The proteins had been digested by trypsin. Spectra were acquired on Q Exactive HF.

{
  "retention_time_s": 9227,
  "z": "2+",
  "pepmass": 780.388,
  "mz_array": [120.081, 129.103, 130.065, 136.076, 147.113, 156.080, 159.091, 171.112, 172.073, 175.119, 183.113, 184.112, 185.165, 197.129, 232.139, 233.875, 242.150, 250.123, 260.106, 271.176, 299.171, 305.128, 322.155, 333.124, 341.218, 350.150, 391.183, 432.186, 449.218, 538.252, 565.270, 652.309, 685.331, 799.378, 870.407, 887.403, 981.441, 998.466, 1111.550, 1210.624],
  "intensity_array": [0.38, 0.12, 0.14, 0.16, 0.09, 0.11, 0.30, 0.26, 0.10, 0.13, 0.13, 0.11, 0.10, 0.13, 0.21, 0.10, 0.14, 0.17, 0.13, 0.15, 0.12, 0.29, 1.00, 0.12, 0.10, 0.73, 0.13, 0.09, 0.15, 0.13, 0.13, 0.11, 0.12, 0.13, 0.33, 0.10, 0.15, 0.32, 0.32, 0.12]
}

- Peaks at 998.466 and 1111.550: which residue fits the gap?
  A difference of 113.084 is observed; it matches leucine or isoleucine (L/I), residue mass 113.084.

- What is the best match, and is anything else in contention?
    WYVIQAFSGFEGR 99%

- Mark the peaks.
  imm. F (120.08), imm. Y (136.08), imm. W (159.09), y1 (175.12), y2 (232.14), int. IQ (242.15), a2 (322.16), int. VIQ (341.22), b2 (350.15), y7-H2O(2+) (391.18), b3 (449.22), y5 (565.27), y6 (652.31), y7 (799.38), y8 (870.41), y9-NH3 (981.44), y9 (998.47), y10 (1111.55), y11 (1210.62)

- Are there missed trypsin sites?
  Count: 0.

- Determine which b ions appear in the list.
  b2 and b3.